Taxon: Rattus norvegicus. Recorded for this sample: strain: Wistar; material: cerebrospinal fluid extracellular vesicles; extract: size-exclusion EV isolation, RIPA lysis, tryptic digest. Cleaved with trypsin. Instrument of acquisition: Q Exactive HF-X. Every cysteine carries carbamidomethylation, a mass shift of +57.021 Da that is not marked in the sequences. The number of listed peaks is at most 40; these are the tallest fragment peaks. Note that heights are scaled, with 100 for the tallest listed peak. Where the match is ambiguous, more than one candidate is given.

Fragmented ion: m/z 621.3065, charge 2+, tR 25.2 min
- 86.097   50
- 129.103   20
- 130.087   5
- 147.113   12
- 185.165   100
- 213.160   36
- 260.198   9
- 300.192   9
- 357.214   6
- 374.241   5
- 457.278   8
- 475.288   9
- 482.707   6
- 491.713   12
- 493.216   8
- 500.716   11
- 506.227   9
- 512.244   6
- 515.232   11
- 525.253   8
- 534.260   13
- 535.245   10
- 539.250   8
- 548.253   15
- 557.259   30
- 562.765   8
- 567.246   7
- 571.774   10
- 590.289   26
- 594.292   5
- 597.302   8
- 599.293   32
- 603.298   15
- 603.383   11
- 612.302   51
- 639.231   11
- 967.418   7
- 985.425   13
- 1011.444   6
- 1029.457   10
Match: VLSADDKTNIK and a calcium ion in place of two protons (+37.947 Da), position not fixed by the fragments
How sure: 0.90
Neutral mass: 1240.598 Da
Annotation:
- 86.097   50 = imm L/I
- 129.103   20 = y1-H2O
- 130.087   5 = y1-NH3
- 147.113   12 = y1
- 185.165   100 = a2
- 213.160   36 = b2
- 260.198   9 = y2
- 300.192   9 = b3
- 357.214   6 = y3-NH3
- 374.241   5 = y3
- 457.278   8 = y4-H2O
- 475.288   9 = y4
- 482.707   6 = b9-H2O++
- 491.713   12 = b9++
- 493.216   8 = none
- 500.716   11 = none
- 506.227   9 = y9-H2O++
- 512.244   6 = none
- 515.232   11 = y9++
- 525.253   8 = none
- 534.260   13 = none
- 535.245   10 = none
- 539.250   8 = b10-H2O++
- 548.253   15 = b10++
- 557.259   30 = none
- 562.765   8 = y10-H2O++
- 567.246   7 = none
- 571.774   10 = y10++
- 590.289   26 = none
- 594.292   5 = none
- 597.302   8 = none
- 599.293   32 = none
- 603.298   15 = none
- 603.383   11 = y5
- 612.302   51 = parent-H2O++
- 639.231   11 = b6
- 967.418   7 = none
- 985.425   13 = none
- 1011.444   6 = y9-H2O
- 1029.457   10 = y9